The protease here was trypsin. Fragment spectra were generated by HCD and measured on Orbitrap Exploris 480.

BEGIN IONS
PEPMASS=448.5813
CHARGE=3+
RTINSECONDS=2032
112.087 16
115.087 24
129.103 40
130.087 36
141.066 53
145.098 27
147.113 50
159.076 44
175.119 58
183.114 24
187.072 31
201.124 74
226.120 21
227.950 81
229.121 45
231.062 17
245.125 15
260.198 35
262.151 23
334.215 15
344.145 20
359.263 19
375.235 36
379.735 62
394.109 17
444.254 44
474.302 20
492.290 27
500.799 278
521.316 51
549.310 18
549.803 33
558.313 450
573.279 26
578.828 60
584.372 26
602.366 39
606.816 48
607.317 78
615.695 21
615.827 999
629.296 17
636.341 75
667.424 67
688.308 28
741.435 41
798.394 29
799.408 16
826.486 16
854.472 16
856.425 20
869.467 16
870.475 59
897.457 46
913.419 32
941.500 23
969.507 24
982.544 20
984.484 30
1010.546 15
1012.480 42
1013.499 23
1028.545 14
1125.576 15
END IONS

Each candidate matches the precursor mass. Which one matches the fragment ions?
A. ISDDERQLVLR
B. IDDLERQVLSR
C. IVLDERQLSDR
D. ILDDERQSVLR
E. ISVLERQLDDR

B, peptide IDDLERQVLSR. Counting the matched b and y ions gives 3 for A, 13 for B, 3 for C, 6 for D and 4 for E.

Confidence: secure, 99%
Matched peaks:
ion	m/z
R-NH3 immonium	112.087
y1	175.119
a2	201.124
b2	229.121
DD internal	231.062
y2-NH3	245.125
y2	262.151
b3	344.145
y3	375.235
y6 2+	379.735
y7 2+	444.254
y4	474.302
y8-NH3 2+	492.290
y8 2+	500.799
y9-H2O 2+	549.310
y9-NH3 2+	549.803
y9 2+	558.313
y5	602.366
y10-H2O 2+	606.816
y10-NH3 2+	607.317
y10 2+	615.827
y6-NH3	741.435
y7-NH3	870.475
a8	941.500
b8	969.507